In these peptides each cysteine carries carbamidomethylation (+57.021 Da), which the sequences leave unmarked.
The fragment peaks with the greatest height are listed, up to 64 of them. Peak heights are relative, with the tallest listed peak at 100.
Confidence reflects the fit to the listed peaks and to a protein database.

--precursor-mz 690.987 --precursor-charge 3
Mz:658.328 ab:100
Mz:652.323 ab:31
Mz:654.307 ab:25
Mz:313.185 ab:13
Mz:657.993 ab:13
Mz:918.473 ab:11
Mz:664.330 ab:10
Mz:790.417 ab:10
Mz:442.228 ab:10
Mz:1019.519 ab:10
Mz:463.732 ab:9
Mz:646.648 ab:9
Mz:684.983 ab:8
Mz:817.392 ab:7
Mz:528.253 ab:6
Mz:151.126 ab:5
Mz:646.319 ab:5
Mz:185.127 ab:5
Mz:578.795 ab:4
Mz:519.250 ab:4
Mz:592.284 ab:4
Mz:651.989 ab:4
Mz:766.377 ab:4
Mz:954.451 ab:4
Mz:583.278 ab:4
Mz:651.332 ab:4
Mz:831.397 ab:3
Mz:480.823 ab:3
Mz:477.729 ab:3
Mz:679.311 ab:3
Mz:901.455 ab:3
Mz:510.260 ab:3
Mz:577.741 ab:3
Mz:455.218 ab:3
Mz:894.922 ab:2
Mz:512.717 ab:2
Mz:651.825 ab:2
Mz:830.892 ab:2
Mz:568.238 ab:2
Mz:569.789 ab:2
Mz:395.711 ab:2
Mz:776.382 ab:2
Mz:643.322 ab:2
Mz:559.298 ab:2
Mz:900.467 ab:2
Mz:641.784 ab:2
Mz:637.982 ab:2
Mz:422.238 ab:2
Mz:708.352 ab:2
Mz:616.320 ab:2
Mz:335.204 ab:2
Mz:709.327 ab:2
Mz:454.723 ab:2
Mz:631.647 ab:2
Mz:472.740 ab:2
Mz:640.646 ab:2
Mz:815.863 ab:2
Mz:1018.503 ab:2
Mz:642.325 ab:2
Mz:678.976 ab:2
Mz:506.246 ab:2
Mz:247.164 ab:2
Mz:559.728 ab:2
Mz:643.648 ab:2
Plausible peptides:
1. R[Label:13C(6)15N(4)]S[Phospho]VSHGSNHTQK[Label:13C(6)15N(2)]PDEQR[Label:13C(6)15N(4)] | 60%
2. R[Label:13C(6)15N(4)]SVS[Phospho]HGSNHTQK[Label:13C(6)15N(2)]PDEQR[Label:13C(6)15N(4)] | 35%
Protein match: Protein PRRC2C (PRRC2C, Q9Y520) | Location: 923-939 | Precursor neutral mass: 2069.939 Da
Peak identities (first sequence): 658.33 [prec-H3PO4^3]; 654.31 [y5]; 313.19 [y2]; 918.47 [y7]; 790.42 [y6]; 442.23 [y3]; 1019.52 [y8]; 684.98 [prec-H2O^3]; 817.39 [b8-H3PO4]; 528.25 [b10-H3PO4^2]; 185.13 [y1]; 578.80 [y9^2]; 592.28 [b11-H3PO4^2]; 766.38 [b14-H3PO4^2]; 954.45 [b9-H3PO4]; 831.40 [b15-H3PO4^2 isotope]; 477.73 [b9-H3PO4^2]; 901.46 [y7-NH3]; 510.26 [y8^2]; 894.92 [b16-H3PO4^2]; 830.89 [b15-H3PO4^2]; 568.24 [b10-H2O^2]; 569.79 [y9-H2O^2]; 395.71 [y6^2]; 559.30 [b5-H3PO4]; 900.47 [y7-H2O]; 422.24 [b4-H3PO4]; 616.32 [b6-H3PO4]; 335.20 [b3-H3PO4]; 709.33 [b12^2]

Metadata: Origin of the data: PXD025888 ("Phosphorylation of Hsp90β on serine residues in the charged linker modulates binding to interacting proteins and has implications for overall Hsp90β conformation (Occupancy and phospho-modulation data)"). Sample source (organism): Homo sapiens. For these measurements the instrument was Orbitrap Fusion.